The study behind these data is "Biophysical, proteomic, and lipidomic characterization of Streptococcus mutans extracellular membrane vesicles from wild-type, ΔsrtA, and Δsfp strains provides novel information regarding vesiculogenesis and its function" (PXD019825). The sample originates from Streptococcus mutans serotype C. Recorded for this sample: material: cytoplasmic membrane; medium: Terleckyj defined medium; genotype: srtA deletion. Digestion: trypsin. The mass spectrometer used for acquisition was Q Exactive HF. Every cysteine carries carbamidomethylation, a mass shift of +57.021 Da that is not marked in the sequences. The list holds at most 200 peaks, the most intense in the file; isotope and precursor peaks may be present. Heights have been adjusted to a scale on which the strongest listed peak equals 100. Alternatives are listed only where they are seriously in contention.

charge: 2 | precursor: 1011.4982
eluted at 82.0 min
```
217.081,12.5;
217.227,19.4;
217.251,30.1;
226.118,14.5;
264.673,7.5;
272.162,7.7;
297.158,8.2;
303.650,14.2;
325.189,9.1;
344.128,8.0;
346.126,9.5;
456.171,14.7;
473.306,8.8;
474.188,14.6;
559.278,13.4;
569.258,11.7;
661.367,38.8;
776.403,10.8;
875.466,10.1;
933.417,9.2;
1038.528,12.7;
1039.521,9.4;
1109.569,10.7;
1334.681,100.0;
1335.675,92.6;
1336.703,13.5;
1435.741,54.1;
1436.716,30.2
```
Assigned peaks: 473.306 y(5), 661.367 y(7) +GM, 776.403 y(8) +D, 875.466 y(9) +V, 1038.528 y(10) +Y, 1109.569 y(11) +A, 1334.681 y(13) +PQ, 1435.741 y(14) +T, 217.081 b(2) +SE, 346.126 b(3) +E, 474.188 b(5) +AG, 456.171 b(5)-H2O, 569.258 b(6)-H2O, 226.118 PQ internal, 272.162 GIT internal, 297.158 PQA internal, 1335.675 y(13) iso1
Peptide: SEEAGITPQAYVDGMAVGVK - 99%
Calculated mass: 2020.9776 Da
Error: +2.1 ppm
Explained intensity: 72%
Bond coverage: 11 of 19
From protein: Methionine--tRNA ligase (metS, Q8DSW8)
Position in protein: 62-81